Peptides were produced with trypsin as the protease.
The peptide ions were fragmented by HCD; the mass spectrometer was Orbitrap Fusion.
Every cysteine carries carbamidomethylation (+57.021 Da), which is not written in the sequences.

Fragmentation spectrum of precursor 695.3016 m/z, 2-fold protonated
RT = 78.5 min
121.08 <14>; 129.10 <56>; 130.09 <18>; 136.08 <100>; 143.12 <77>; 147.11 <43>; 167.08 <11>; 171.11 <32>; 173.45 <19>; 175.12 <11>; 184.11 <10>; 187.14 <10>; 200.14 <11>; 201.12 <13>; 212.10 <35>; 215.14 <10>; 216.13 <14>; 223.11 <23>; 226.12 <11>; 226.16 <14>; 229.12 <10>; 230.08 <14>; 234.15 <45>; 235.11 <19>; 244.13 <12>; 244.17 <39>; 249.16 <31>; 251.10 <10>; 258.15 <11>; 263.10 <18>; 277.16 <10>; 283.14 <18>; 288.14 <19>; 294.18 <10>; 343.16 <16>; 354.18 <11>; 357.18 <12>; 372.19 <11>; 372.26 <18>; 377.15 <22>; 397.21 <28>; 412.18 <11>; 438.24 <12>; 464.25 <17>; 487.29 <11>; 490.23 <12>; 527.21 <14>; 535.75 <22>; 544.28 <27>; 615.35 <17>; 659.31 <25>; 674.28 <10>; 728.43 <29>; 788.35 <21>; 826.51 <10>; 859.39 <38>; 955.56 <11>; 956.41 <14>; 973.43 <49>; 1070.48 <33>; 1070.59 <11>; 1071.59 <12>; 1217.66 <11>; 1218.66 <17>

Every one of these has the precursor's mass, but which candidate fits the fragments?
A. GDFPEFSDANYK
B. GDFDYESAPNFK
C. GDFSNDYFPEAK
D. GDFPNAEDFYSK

Result: D, GDFPNAEDFYSK. Matched b and y ions by option: 4 for A, 4 for B, 3 for C and 10 for D.

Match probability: 0.99
Fragment matches:
  129.10 y1-H2O
  130.09 y1-NH3
  136.08 imm(Y)
  147.11 y1
  216.13 y2-H2O
  234.15 y2
  283.14 int PNA
  397.21 y3
  412.18 int PNAE
  527.21 int PNAED
  535.75 y9^2+
  544.28 y4
  659.31 y5
  674.28 int PNAEDF
  788.35 y6
  859.39 y7
  956.41 y8-NH3
  973.43 y8
  1070.48 y9
Probable co-eluting peptide: AVFDNLLQDKPK (2+), giving b2 171.11, y2 244.17, y3 372.26, y4 487.29, y5 615.35, y6 728.43, y8 955.56, y9 1070.59, y10 1217.66